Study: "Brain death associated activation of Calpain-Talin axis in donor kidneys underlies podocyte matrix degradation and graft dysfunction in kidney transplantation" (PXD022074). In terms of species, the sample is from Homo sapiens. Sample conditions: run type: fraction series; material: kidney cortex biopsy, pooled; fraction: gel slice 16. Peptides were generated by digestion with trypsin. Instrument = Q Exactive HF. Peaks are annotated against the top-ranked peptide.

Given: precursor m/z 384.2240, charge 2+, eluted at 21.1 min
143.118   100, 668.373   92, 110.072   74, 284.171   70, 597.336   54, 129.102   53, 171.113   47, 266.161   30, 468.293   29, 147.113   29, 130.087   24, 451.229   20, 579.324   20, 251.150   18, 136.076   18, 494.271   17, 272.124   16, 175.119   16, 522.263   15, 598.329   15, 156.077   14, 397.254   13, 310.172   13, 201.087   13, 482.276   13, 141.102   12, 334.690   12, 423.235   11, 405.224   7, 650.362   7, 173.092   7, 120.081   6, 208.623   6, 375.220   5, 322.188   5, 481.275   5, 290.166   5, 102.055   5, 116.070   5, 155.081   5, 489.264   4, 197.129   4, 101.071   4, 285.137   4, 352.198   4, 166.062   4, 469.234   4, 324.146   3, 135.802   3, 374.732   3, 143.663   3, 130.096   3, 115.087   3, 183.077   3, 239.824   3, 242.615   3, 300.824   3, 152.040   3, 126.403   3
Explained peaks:
* 147.113 = y1 +K
* 284.171 = y2 +H
* 397.254 = y3 +L
* 468.293 = y4 +A
* 597.336 = y5 +E
* 668.373 = y6 +A
* 334.690 = y6++
* 171.113 = b2 +VA
* 129.102 = y1-H2O
* 130.087 = y1-NH3
* 266.161 = y2-H2O
* 579.324 = y5-H2O
* 290.166 = y5-H2O++
* 650.362 = y6-H2O
* 143.118 = a2
* 375.220 = precursor-H2O++
* 173.092 = int AE-CO
* 183.077 = int AE-H2O
* 201.087 = int AE
* 251.150 = int LH
* 272.124 = int AEA
* 322.188 = int ALH
* 451.229 = int EALH
* 102.055 = imm. E
* 110.072 = imm. H
First choice: VAEALHK
Chance of being right: 99%
PTMs: none
Elemental formula: C34H58N10O10
Calculated monoisotopic mass: 766.4337 Da
Precursor mass error: -0.4 ppm
Protein match: Putative monooxygenase p33MONOX (KIAA1191, Q96A73)
Taxon: Homo sapiens
Residues the ladder does not order: none